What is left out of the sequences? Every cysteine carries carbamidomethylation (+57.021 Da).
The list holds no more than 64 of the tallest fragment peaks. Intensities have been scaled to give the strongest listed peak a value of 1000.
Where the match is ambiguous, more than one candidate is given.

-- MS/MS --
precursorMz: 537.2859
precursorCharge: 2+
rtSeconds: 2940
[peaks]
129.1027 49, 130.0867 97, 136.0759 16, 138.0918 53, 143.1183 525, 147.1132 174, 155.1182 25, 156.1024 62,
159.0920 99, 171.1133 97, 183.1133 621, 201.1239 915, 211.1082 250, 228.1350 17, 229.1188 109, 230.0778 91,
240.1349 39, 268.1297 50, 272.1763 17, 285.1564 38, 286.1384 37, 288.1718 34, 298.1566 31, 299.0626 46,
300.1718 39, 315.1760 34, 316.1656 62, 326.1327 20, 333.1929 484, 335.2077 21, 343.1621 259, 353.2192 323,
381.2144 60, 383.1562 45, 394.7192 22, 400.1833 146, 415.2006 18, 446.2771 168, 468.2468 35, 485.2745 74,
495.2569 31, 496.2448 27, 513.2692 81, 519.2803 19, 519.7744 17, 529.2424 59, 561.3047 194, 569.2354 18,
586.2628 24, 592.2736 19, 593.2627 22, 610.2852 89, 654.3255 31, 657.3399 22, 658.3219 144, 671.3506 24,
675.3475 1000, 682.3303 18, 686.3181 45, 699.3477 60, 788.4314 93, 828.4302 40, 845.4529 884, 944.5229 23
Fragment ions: 147.1132 is y1, 333.1929 is y2, 446.2771 is y3, 561.3047 is y4, 675.3475 is y5, 788.4314 is y6, 394.7192 is y6 2+, 845.4529 is y7, 944.5229 is y8, 229.1188 is b2, 286.1384 is b3, 513.2692 is b5, 129.1027 is y1-H2O, 130.0867 is y1-NH3, 316.1656 is y2-NH3, 657.3399 is y5-H2O, 658.3219 is y5-NH3, 828.4302 is y7-NH3, 211.1082 is b2-H2O, 268.1297 is b3-H2O, 381.2144 is b4-H2O, 495.2569 is b5-H2O, 496.2448 is b5-NH3, 610.2852 is b6-H2O, 201.1239 is a2, 485.2745 is a5, 143.1183 is int(GI-CO), 171.1133 is int(GI), 228.1350 is int(IN), 230.0778 is int(ND), 272.1763 is int(LW-CO), 285.1564 is int(GIN), 300.1718 is int(LW), 343.1621 is int(IND), 400.1833 is int(GIND), 415.2006 is int(DLW), 529.2424 is int(NDLW), 159.0920 is W immonium
Interpretation: EVGINDLWK
Certainty: confident, 99%
Alternative assignments: n/a
Modifications: none
Monoisotopic mass: 1072.5553 Da
Precursor error: +1.8 ppm
Explained intensity: 79%
Bonds covered: 8 of 8
Organism: Homo sapiens
Neutral mass: 1072.557 Da
Order not shown by the fragments: none

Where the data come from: The sample was taken from Homo sapiens. Fragmentation method: HCD.